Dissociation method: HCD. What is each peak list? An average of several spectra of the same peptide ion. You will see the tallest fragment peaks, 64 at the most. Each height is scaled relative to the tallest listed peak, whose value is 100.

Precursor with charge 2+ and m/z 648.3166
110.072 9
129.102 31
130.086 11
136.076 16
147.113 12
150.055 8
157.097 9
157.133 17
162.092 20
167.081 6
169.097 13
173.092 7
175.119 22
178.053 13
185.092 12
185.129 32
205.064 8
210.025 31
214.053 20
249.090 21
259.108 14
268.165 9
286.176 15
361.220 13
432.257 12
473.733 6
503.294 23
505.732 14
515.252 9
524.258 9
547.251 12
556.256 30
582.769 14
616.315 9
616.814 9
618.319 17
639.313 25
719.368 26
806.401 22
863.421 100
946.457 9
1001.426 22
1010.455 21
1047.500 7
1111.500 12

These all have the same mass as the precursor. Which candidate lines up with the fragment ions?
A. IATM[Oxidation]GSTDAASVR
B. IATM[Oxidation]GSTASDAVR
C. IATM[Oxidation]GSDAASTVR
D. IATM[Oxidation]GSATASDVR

A, i.e. IATM[Oxidation]GSTDAASVR. The counts of b and y ions that match are 14 for A, 11 for B, 10 for C and 10 for D.

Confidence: confident, 99%
Peak identities: 157.133 is a2, 173.092 is int. AT, 175.119 is y1, 185.129 is b2, 205.064 is int. M[Oxidation]G, 249.090 is int. TM[Oxidation], 268.165 is b3-H2O, 286.176 is b3, 361.220 is y3, 432.257 is y4, 473.733 is y10-CH4SO^2, 503.294 is y5, 505.732 is y10^2, 524.258 is y11-CH4SO^2, 547.251 is y11-H2O^2, 556.256 is y11^2, 582.769 is y12-H2O^2, 616.315 is p-CH4SO^2, 616.814 is p-CH4SO^2 isotope, 618.319 is y6, 639.313 is p-H2O^2, 719.368 is y7, 806.401 is y8, 863.421 is y9, 946.457 is y10-CH4SO, 1010.455 is y10, 1047.500 is y11-CH4SO, 1111.500 is y11